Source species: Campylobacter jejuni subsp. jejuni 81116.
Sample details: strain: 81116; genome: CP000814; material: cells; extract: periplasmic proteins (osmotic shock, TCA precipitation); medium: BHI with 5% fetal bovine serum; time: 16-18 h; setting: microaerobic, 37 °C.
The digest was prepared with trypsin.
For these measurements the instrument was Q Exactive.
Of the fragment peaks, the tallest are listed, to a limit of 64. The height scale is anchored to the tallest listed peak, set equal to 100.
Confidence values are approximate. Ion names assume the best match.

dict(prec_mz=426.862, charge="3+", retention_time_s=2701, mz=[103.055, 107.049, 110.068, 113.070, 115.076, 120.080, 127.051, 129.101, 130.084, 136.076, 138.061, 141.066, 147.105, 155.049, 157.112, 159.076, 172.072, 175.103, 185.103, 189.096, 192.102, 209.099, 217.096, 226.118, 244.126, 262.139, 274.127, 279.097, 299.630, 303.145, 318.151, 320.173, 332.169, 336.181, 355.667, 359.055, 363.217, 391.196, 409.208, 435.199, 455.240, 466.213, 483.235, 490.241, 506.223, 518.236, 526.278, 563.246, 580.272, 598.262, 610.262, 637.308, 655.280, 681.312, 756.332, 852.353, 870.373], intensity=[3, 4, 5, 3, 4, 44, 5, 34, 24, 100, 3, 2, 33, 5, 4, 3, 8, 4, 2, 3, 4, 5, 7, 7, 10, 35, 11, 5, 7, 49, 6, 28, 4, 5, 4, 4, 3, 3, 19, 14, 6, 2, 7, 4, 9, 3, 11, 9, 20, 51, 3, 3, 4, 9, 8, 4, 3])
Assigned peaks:
y2 +DK	262.14
y3 +F	409.21
y5 +GN	580.27
b2 +YR	320.17
b3 +Y	483.24
b4 +D	598.26
b6 +TG	756.33
b7 +N	870.37
y1-18	129.10
y1-17	130.08
y2-18	244.13
y3-18	391.20
y4-17	506.22
y5-17	563.25
b2-17	303.15
b3-17	466.21
a3	455.24
internal-TG-18	141.07
internal-TG	159.08
internal-GN	172.07
internal-YD	279.10
internal-RYD	435.20
imm. F	120.08
imm. Y	136.08
Shortlist:
1. YRYDTGNFDK [99%]
PTMs: none
Chemical formula: C57H79N15O19
Calculated monoisotopic mass: 1277.5677 Da
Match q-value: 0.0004
Protein: Major outer membrane protein (porA, P80672)
Residues: 40-49
Taxon: Campylobacter jejuni
Order not shown by the fragments: Y1-R2, D9-K10